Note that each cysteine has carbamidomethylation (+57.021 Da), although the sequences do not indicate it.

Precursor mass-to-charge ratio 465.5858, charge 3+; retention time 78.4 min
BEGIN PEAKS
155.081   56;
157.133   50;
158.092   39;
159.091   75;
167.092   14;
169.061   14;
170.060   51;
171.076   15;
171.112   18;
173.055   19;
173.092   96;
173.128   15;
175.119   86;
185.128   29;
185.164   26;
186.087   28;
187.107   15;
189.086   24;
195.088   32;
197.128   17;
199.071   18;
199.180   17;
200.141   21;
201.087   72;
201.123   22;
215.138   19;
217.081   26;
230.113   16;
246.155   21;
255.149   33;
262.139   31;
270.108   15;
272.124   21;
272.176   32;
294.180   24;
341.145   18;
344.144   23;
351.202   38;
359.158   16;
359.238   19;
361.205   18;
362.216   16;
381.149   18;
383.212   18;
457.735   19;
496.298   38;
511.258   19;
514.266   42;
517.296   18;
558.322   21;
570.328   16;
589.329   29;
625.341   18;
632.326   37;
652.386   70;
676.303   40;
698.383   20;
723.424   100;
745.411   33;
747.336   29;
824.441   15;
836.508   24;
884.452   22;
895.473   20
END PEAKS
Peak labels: y1-NH3+ = 158.092, a2+ = 173.092, y1+ = 175.119, b2+ = 201.087, int. SAA = 230.113, y2+ = 246.155, int. ESAA = 359.158, y7++ = 362.216, y3+ = 383.212, y4+ = 496.298, y6+ = 652.386, y7+ = 723.424, y8+ = 836.508
First choice: AEESAAIAGVLHAR
Probability: 0.99
Chemical formula: C59H99N19O20; Monoisotopic mass: 1393.7314 Da; Error: +3.0 ppm; Intensity explained: 32%; Cleavages seen: 8 of 13; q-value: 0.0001; Protein match: Metal-dependent carboxypeptidase (SPO2053, Q5LRS2); Residues: 41-54; Organism: Ruegeria pomeroyi

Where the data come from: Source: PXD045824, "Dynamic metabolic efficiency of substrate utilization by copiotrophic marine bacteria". Organisms in this study: Alteromonas macleodii and Ruegeria pomeroyi DSS-3. Conditions of this sample: strain: DSS-3; material: cells; medium: acetate. The digest was prepared with trypsin. Measured on Orbitrap Fusion.